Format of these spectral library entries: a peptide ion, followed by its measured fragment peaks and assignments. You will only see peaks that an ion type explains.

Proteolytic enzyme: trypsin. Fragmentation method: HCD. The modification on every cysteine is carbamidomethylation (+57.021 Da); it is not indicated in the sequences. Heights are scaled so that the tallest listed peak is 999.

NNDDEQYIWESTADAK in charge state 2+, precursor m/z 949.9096
159.092 67 Imm-W
212.068 151 b2-NH3
218.151 209 y2
229.093 187 b2
327.096 134 b3-NH3
333.180 104 y3
344.121 117 b3
373.135 82 int DEQ
404.214 100 y4
442.123 136 b4-NH3
459.147 92 b4
505.261 118 y5
571.164 102 b5-NH3
588.197 118 b5
592.297 373 y6
721.336 366 y7
862.297 89 b7-NH3
907.417 999 y8
1020.497 484 y9
1183.569 358 y10
1294.582 151 y11-NH3
1311.638 108 y11
1312.630 121 y11 isotope
1555.693 91 y13
1670.708 98 y14
Conf.: high, 99%

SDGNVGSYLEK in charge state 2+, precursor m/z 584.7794
129.103 227 y1-H2O
130.087 125 y1-NH3
136.076 513 Imm-Y
147.113 243 y1
172.072 103 int GN
175.072 280 a2
203.066 409 b2
258.145 188 y2-H2O
260.087 108 b3
276.156 325 y2
290.113 107 int GSY-H2O
308.125 82 int GSY
356.121 124 b4-H2O
357.104 126 b4-NH3
374.131 193 b4
389.241 159 y3
473.199 81 b5
552.305 88 y4
639.336 102 y5
696.358 999 y6
795.427 297 y7
909.472 71 y8
949.470 66 y9-NH3
966.490 227 y9
Conf.: high, 99%

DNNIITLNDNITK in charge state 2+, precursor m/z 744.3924
200.140 164 int NI-CO
202.083 110 a2
228.134 90 int NI
230.077 999 b2
248.162 126 y2
316.124 138 a3
327.095 208 b3-NH3
344.120 781 b3
429.210 176 a4
457.207 392 b4
475.295 116 y4
654.315 101 b6-NH3
671.338 139 b6
687.334 87 y6-NH3
704.361 234 y6
817.445 364 y7
901.472 84 y8-NH3
918.491 701 y8
1031.572 992 y9
1144.671 86 y10
Conf.: high, 99%